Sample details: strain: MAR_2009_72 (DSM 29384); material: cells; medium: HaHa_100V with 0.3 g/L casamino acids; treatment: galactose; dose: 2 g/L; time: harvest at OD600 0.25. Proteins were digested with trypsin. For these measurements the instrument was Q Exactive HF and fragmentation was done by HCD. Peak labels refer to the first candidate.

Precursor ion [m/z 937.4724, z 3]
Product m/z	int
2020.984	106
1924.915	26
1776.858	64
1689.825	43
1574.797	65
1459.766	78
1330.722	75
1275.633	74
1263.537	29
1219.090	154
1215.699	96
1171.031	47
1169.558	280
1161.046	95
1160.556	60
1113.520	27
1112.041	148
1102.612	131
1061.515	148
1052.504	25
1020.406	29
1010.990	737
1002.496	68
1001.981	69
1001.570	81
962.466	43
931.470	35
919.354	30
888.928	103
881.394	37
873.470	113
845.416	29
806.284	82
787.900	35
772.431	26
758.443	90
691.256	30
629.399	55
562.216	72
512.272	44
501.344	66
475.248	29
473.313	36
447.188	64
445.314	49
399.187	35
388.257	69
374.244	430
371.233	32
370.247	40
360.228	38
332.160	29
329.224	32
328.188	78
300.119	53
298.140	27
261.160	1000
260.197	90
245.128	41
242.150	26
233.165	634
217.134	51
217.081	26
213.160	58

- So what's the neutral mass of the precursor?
  2809.395 Da, found by subtracting 1.00728 from the m/z and multiplying the difference by 3.

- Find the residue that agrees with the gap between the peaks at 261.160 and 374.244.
  The gap comes to 113.084. The residue that fits is leucine or isoleucine (L/I), residue mass 113.084.

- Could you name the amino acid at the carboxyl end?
  K, lysine.

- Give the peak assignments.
    260.20 y2+ +LK
  388.26 y3+ +Q
  501.34 y4+ +L
  629.40 y5+ +Q
  758.44 y6+ +E
  873.47 y7+ +D
  1001.57 y8+ +K
  1102.61 y9+ +T
  1215.70 y10+ +L
  1330.72 y11+ +D
  1459.77 y12+ +E
  1574.80 y13+ +D
  787.90 y13++
  1689.83 y14+ +D
  845.42 y14++
  1776.86 y15+ +S
  888.93 y15++
  962.47 y16++ +F
  2020.98 y17+ +P
  1010.99 y17++
  1061.52 y18++ +T
  1112.04 y19++ +T
  1169.56 y20++ +D
  1219.09 y21++ +V
  1275.63 y22++ +L
  261.16 b2+ +LF
  374.24 b3+ +L
  473.31 b4+ +V
  370.25 y3-H2O+
  371.23 y3-NH3+
  1001.98 y17-H2O++
  1052.50 y18-H2O++
  1160.56 y20-H2O++
  1161.05 y20-NH3++
  772.43 b7-H2O+
  233.17 a2+
  931.47 prec-H2O+++
  213.16 internal LV
  217.08 internal DT
  217.13 internal PF-CO
  242.15 internal QL
  245.13 internal PF
  328.19 internal LVD
  332.16 internal PFS
  360.23 internal FLV
  447.19 internal PFSD
  562.22 internal PFSDD
  691.26 internal PFSDDE

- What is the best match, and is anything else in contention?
  LFLVDTTPFSDDEDLTKDEQLQLK, firm, 99%

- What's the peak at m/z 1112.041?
  At m/z 1112.041 the ion is y19++, which denotes the last 19 residues (TTPFSDDEDLTKDEQLQLK), charge 2+.